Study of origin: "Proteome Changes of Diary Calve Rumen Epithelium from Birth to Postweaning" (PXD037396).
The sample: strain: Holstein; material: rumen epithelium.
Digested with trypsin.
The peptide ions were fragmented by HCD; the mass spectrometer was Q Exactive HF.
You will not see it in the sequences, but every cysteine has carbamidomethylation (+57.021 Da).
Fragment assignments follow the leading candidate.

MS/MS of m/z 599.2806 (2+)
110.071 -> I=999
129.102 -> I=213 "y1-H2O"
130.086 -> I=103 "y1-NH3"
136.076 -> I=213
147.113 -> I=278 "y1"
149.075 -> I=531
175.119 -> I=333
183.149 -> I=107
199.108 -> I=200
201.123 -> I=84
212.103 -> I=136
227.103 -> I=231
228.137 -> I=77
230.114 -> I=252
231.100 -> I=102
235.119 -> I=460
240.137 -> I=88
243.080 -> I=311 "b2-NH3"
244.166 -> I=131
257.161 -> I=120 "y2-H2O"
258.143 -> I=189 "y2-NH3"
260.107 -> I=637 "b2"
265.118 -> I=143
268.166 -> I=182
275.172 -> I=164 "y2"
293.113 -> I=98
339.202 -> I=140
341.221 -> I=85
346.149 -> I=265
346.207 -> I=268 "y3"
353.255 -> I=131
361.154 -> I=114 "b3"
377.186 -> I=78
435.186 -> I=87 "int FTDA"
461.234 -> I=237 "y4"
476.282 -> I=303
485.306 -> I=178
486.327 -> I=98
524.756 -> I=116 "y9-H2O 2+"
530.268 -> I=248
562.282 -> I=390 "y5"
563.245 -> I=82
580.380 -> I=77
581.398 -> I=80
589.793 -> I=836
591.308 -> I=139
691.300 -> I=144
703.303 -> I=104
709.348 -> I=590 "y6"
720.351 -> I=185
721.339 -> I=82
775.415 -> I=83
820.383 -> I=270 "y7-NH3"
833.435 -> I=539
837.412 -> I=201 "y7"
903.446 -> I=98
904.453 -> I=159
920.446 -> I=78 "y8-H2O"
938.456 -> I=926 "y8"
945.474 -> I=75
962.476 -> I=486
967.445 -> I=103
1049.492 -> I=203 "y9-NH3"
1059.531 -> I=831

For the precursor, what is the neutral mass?
1196.547 Da [(m/z − 1.00728) × 2].

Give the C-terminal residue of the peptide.
K = lysine.

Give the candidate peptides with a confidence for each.
MQTQFTDAQK
Reliability: 0.99

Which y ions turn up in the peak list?
y1, y2, y3, y4, y5, y6, y7 and y8.

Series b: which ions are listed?
b2 and b3.